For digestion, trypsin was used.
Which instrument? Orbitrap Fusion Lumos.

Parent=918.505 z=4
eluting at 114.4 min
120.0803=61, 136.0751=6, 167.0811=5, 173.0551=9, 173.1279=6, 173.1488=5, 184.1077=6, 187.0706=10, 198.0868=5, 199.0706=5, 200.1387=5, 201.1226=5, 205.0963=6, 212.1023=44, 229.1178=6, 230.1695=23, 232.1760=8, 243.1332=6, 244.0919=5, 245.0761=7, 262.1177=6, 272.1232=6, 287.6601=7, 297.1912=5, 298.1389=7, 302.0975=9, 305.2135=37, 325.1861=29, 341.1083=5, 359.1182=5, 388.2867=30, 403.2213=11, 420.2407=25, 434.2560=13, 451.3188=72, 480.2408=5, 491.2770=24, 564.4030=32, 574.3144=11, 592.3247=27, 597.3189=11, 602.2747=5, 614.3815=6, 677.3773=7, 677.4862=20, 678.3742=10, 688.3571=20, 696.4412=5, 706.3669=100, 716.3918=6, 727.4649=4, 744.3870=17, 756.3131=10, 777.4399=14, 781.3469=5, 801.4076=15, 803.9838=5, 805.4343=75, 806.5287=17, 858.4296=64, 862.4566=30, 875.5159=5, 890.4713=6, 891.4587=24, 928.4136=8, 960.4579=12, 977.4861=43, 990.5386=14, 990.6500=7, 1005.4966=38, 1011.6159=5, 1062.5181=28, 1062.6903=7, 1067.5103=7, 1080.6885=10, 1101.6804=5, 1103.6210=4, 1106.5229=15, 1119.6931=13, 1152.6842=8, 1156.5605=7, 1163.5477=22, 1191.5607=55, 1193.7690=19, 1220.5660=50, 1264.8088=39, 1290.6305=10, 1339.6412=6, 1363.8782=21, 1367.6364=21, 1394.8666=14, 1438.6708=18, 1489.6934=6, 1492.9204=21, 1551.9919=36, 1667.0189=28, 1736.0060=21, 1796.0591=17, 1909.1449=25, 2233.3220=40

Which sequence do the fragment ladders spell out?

The uncharged mass of the precursor at m/z 918.505 (4+) is 3669.991 Da.

The y series is read from the C-terminus and starts from water plus a proton (19.018):
y1 451.3188: +432.3010 = K(+304.21)
y2 564.4030: +113.0842 = L/I
y3 677.4862: +113.0832 = L/I
y4 806.5287: +129.0425 = E
y6 990.6500: +184.1213 = a gap (could be A + L/I, in either order)
y7 1119.6931: +129.0431 = E
y8 1551.9919: +432.2988 = K(+304.21)
y9 1667.0189: +115.0270 = maybe D
y10 1796.0591: +129.0402 = E
y11 1909.1449: +113.0858 = L/I
y? 2233.3220: +324.1771 = residues not identified by this step
Subtract the last y ion from the whole peptide (MH+): 1437.68 = residues not identified by this step

b series, read from the N-terminus, starting from a proton (1.007):
b1 420.2407: +419.2334 = D with the terminal +304.21
b2 491.2770: +71.0363 = A
b3 592.3247: +101.0477 = T
b4 706.3669: +114.0422 = N
b5 805.4343: +99.0674 = V
b6 862.4566: +57.0223 = G
b7 977.4861: +115.0295 = D
b8 1106.5229: +129.0368 = E
b9 1163.5477: +57.0248 = G
b10 1220.5660: +57.0183 = G
b11 1367.6364: +147.0704 = F
b12 1438.6708: +71.0344 = A

From these steps alone: (+304.21)-DATNVGDEGGFA<gap 324.1771>LE<gap 115.0270>K(+304.21)E<gap 184.1213>ELLK(+304.21). L is written for L/I.

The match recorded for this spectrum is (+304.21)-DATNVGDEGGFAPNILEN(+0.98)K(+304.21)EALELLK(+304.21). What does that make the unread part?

PNI accounts for the 324.1771 gap (calc. 324.180).
N(+0.98) accounts for the 115.0270 gap (calc. 115.027).
AL accounts for the 184.1213 gap (calc. 184.121).
The whole peptide comes to 3669.992 Da, against 3669.991 measured.

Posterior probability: 0.99
What each peak is: 120.0803 imm(F); 173.0551 int. GD; 184.1077 int. PN-CO; 187.0706 int. EG; 205.0963 int. GF; 212.1023 int. PN; 243.1332 int. LE; 244.0919 int. EGG; 245.0761 int. DE; 262.1177 int. GGF; 272.1232 int. VGD; 302.0975 int. GDE; 305.2135 cleaved tag; 325.1861 int. PNI; 359.1182 int. GDEG; 420.2407 b1; 451.3188 y1; 491.2770 b2; 564.4030 y2; 574.3144 b3-H2O; 592.3247 b3; 677.3773 int. EN(+0.98)K(+304.21); 677.4862 y3; 678.3742 a4; 688.3571 b4-H2O; 706.3669 b4; 777.4399 a5; 805.4343 b5; 806.5287 y4; 862.4566 b6; 960.4579 b7-NH3; 977.4861 b7; 990.6500 y6; 1011.6159 y12^2+; 1101.6804 y7-H2O; 1106.5229 b8; 1119.6931 y7; 1152.6842 y15^2+; 1163.5477 b9; 1220.5660 b10; 1339.6412 a11; 1367.6364 b11; 1438.6708 b12; 1551.9919 y8; 1667.0189 y9; 1796.0591 y10; 1909.1449 y11; 2233.3220 y14